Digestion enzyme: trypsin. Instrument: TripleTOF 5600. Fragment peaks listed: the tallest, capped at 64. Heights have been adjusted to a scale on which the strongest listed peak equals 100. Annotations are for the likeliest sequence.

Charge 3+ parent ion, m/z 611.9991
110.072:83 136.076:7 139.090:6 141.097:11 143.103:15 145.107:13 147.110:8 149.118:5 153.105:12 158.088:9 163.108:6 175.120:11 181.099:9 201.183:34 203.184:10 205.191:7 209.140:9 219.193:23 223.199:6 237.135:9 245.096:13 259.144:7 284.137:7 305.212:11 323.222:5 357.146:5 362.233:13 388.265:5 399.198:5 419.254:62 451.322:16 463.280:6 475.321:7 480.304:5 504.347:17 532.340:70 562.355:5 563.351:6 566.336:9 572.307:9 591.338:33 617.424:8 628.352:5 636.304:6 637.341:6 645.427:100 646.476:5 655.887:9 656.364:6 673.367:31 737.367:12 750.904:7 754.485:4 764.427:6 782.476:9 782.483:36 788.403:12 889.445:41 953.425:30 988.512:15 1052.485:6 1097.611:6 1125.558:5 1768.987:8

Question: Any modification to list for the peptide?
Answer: Yes: an iTRAQ 8-plex tag on the N-terminus and oxidation on M12.

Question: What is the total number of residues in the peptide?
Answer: A total of 14 residues.

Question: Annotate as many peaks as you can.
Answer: imm. H (110.072), y1 (175.120), int. HV-CO (209.140), int. HV (237.135), y2-NH3 (259.144), cleaved tag (305.212), b1 (419.254), a2 (504.347), b2 (532.340), b8-NH3++ (591.338), a3 (617.424), b9++ (628.352), y6 (636.304), b3 (645.427), y7-CH4SO (673.367), y7 (737.367), a4 (754.485), b4 (782.483), y9 (953.425), y10-CH4SO (988.512), y10 (1052.485), b7 (1097.611), y11-CH4SO (1125.558)

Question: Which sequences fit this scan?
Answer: (+304.21)-NLLHVTDTGVGM(+15.99)TR (prob. 0.99)

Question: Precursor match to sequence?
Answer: We calculate m/z 611.9980, so the error is +1.8 ppm.